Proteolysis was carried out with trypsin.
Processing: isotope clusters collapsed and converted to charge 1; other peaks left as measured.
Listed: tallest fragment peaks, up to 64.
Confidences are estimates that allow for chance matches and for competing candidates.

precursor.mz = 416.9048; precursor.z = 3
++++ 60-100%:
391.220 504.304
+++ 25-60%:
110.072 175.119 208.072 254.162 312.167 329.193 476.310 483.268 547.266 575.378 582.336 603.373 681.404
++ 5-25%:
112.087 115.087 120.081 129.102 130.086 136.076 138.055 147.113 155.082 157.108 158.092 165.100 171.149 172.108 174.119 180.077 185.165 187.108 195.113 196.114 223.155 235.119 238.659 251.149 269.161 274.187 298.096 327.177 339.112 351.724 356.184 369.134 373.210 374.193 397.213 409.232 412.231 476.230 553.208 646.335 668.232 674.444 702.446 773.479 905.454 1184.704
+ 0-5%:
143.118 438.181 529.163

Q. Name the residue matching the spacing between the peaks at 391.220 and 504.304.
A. The observed gap, 113.084, agrees with the residue mass of leucine or isoleucine (L/I), 113.084.

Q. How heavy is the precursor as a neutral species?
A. 1247.693 Da [(m/z − 1.00728) × 3].

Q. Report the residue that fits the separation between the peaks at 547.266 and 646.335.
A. With a residue mass of 99.068, valine (V) matches the gap of 99.069.

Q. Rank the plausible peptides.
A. RPHIVVAM[Oxidation]PGR
Confidence: secure, 99%
Next best: none

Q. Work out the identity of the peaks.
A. 391.220 -> b(3), 504.304 -> b(4), 582.336 -> y(6)-CH4SO, 329.193 -> y(3), 483.268 -> y(5)-CH4SO, 175.119 -> y(1), 603.373 -> b(5), 110.072 -> immonium H, 575.378 -> a(5), 254.162 -> b(2), 681.404 -> y(7)-CH4SO, 312.167 -> y(3)-NH3, 547.266 -> y(5), 476.310 -> a(4), 646.335 -> y(6), 412.231 -> y(4)-CH4SO, 223.155 -> int(HI-CO), 196.114 -> b(3)++, 187.108 -> b(3)-H2O++, 158.092 -> y(1)-NH3, 773.479 -> b(7), 476.230 -> y(4), 674.444 -> a(6), 251.149 -> int(HI), 374.193 -> b(3)-NH3, 351.724 -> b(6)++, 112.087 -> immonium R-NH3, 235.119 -> int(PH), 702.446 -> b(6), 155.082 -> int(PG), 165.100 -> y(3)++, 157.108 -> y(1)-H2O